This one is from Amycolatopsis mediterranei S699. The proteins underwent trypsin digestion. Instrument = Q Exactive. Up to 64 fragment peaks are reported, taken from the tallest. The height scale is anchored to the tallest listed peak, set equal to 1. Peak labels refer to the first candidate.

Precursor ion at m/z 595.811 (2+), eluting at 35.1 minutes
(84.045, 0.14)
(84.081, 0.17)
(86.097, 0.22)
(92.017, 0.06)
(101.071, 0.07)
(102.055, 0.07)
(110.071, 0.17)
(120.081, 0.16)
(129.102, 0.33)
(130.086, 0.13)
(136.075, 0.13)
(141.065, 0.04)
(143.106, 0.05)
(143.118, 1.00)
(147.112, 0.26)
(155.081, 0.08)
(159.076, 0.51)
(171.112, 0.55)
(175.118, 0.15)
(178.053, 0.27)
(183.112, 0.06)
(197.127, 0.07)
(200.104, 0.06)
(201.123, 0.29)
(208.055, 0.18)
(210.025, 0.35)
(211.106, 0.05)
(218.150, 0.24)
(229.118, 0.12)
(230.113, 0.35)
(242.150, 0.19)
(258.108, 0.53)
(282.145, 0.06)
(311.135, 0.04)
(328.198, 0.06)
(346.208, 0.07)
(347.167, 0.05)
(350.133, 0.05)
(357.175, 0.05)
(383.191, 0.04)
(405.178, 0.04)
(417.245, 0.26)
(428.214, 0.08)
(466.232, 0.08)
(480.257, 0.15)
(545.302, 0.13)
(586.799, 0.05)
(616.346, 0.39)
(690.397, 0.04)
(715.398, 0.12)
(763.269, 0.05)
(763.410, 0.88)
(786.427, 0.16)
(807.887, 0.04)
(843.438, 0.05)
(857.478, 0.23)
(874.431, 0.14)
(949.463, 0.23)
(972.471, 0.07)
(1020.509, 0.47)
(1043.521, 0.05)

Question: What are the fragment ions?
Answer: y1 (147.11) | y2 (218.15) | y3 (346.21) | y4 (417.25) | y5 (545.30) | y6 (616.35) | y7 (763.41) | y9 (1020.51) | b2 (171.11) | b3 (242.15) | b4 (428.21) | y1-H2O (129.10) | y1-NH3 (130.09) | y2-NH3 (201.12) | y3-H2O (328.20) | y8-H2O++ (466.23) | a2 (143.12) | internal AQ (200.10) | internal AE(cam)-CO (230.11) | internal AE(cam) (258.11) | internal VAE(cam) (357.18) | internal AE(cam)F (405.18) | Imm-Q-NH3 (84.05) | Imm-K-NH3 (84.08) | Imm-Q (101.07) | Imm-F (120.08)

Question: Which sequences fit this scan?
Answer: AVAE(cam)FAQAQAK
Probability correct: 90%

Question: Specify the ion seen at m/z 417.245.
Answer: m/z: 417.245 | Ion: y4 | Description: the last 4 residues (AQAK), charge 1+